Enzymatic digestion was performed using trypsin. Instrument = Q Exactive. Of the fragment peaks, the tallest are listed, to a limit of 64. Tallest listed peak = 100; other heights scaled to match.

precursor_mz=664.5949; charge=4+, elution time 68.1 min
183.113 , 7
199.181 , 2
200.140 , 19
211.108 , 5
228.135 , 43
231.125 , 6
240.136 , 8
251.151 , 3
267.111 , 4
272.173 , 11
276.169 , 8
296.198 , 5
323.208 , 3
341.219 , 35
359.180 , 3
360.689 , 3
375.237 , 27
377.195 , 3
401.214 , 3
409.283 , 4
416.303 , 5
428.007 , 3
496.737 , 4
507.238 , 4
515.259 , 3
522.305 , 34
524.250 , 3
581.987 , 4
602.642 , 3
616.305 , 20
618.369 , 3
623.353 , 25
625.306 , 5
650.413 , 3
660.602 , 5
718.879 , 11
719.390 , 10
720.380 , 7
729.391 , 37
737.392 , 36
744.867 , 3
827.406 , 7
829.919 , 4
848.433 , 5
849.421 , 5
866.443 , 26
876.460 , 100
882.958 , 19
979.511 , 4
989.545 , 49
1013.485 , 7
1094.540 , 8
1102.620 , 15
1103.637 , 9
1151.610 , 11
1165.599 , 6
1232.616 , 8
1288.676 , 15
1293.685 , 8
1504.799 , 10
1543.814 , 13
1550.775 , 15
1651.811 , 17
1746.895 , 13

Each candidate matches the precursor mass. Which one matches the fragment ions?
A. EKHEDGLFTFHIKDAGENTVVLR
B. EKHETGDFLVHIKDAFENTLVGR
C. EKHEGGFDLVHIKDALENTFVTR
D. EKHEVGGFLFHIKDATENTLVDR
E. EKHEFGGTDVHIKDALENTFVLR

Which one? C, EKHEGGFDLVHIKDALENTFVTR.

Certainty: 0.99
Interpreted peaks:
| m/z | ion |
|---|---|
| 240.136 | b2-H2O |
| 276.169 | y2 |
| 360.689 | y6-NH3²⁺ |
| 375.237 | y3 |
| 377.195 | b3-H2O |
| 507.238 | b9²⁺ |
| 522.305 | y4 |
| 524.250 | b4 |
| 616.305 | b11-H2O²⁺ |
| 623.353 | y5 |
| 625.306 | b11²⁺ |
| 719.390 | y6-H2O |
| 720.380 | y6-NH3 |
| 737.392 | y6 |
| 829.919 | b15-H2O²⁺ |
| 848.433 | y7-H2O |
| 849.421 | y7-NH3 |
| 866.443 | y7 |
| 979.511 | y8 |
| 1013.485 | b9 |
| 1094.540 | b10-H2O |
| 1165.599 | y10 |
| 1232.616 | b22-NH3²⁺ |
| 1293.685 | y11 |
| 1543.814 | y13 |
Further peaks fit a co-eluting peptide: LNLLFITNEPR [z=2] - b2 228.135, y2 272.173, b3 341.219, y3 401.214, y4 515.259, y6 729.391, y7 876.460, y8 989.545